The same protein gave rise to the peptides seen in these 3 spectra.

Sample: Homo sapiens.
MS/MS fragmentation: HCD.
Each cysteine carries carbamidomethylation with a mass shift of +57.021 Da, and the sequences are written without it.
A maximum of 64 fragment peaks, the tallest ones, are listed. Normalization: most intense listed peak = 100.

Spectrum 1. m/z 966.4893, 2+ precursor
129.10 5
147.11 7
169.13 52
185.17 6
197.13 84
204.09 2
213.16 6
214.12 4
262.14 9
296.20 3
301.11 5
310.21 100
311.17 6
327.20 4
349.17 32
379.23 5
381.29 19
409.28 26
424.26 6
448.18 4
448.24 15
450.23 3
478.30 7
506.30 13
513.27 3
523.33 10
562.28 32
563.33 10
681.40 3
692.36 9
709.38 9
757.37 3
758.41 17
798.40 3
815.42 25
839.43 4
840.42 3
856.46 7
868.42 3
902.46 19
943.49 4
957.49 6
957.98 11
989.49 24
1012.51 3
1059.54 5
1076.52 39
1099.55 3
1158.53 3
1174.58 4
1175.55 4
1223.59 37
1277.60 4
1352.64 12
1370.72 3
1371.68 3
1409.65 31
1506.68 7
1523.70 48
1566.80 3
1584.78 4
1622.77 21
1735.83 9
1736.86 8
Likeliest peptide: PVLVNGEFSSSGPVNVSDK (confidence 99%)
Peak assignments: 129.10 y1-H2O, 147.11 y1, 169.13 a2, 185.17 VL-CO internal, 197.13 b2, 213.16 VL internal, 214.12 VN internal, 262.14 y2, 301.11 NGE internal, 310.21 b3, 311.17 PVN internal, 327.20 LVN internal, 349.17 y3, 381.29 a4, 409.28 b4, 448.18 NGEF internal, 448.24 y4, 506.30 b5-NH3, 523.33 b5, 562.28 y5, 681.40 a7, 692.36 b7-NH3, 709.38 b7, 758.41 y7, 798.40 y8-NH3, 815.42 y8, 839.43 b8-NH3, 856.46 b8, 868.42 y17++, 902.46 y9, 943.49 b9, 957.49 prec-H2O++, 957.98 prec-NH3++, 989.49 y10, 1012.51 b10-H2O, 1076.52 y11, 1099.55 b11-H2O, 1174.58 b12, 1223.59 y12, 1352.64 y13, 1409.65 y14, 1506.68 y15-NH3, 1523.70 y15, 1622.77 y16

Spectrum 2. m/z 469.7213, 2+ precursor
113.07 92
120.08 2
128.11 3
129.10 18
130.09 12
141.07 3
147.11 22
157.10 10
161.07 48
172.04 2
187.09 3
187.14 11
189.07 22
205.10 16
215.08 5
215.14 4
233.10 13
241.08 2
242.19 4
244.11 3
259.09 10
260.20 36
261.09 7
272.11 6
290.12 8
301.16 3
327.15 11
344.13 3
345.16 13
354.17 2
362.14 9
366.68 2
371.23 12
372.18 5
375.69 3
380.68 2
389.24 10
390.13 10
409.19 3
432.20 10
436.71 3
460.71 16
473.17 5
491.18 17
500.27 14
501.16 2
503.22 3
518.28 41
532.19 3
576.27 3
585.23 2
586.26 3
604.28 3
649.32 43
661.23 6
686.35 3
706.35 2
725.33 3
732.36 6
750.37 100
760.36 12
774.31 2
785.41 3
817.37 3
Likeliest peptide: GMTMEELK (confidence 99%)
Peak assignments: 129.10 y1-H2O, 130.09 y1-NH3, 147.11 y1, 161.07 a2, 189.07 b2, 205.10 MT-CO internal, 215.08 MT-H2O internal, 233.10 MT internal, 241.08 EE-H2O internal, 242.19 y2-H2O, 259.09 EE internal, 260.20 y2, 261.09 ME internal, 272.11 b3-H2O, 290.12 b3, 344.13 TME-H2O internal, 354.17 EEL-H2O internal, 362.14 TME internal, 366.68 y6-H2O++, 371.23 y3-H2O, 372.18 EEL internal, 375.69 y6++, 389.24 y3, 390.13 MEE internal, 432.20 y7-H2O++, 460.71 prec-H2O++, 491.18 TMEE internal, 500.27 y4-H2O, 503.22 MEEL internal, 518.28 y4, 532.19 b5-H2O, 649.32 y5, 661.23 b6-H2O, 732.36 y6-H2O, 750.37 y6, 774.31 b7-H2O

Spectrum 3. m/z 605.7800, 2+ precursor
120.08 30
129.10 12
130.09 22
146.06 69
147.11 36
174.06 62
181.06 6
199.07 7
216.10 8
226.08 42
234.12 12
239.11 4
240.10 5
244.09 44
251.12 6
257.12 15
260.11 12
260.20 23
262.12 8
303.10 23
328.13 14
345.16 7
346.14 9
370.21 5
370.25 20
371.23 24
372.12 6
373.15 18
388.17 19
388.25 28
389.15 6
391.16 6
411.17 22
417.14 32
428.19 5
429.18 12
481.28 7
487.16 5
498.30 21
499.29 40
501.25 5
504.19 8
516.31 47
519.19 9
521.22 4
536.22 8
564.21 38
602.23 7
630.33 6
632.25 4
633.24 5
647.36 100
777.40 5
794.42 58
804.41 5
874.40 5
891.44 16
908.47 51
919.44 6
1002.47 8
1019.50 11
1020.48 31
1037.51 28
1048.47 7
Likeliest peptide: [Acetyl]-MENFMQQLK (confidence 90%)
Peak assignments: 120.08 immonium F, 129.10 y1-H2O, 130.09 y1-NH3, 146.06 a1, 147.11 y1, 174.06 b1, 216.10 EN-CO internal, 226.08 EN-H2O internal, 234.12 NF-CO internal, 244.09 EN internal, 257.12 QQ internal, 260.11 MQ internal, 260.20 y2, 262.12 NF internal, 303.10 b2, 370.21 QQL internal, 370.25 y3-H2O, 371.23 y3-NH3, 373.15 ENF-H2O internal, 388.17 MQQ internal, 388.25 y3, 389.15 a3, 391.16 ENF internal, 417.14 b3, 498.30 y4-H2O, 499.29 y4-NH3, 501.25 MQQL internal, 516.31 y4, 521.22 NFMQ internal, 536.22 a4, 564.21 b4, 630.33 y5-NH3, 647.36 y5, 777.40 y6-NH3, 794.42 y6, 891.44 y7-NH3, 908.47 y7, 1019.50 y8-H2O, 1020.48 y8-NH3, 1037.51 y8

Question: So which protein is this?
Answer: C4b-binding protein beta chain (C4BPB, P20851).

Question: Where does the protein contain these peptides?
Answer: PVLVNGEFSSSGPVNVSDK (84-102), MENFMQQLK (219-227), GMTMEELK (230-237).

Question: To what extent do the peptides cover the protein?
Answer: 36/252 residues (14%).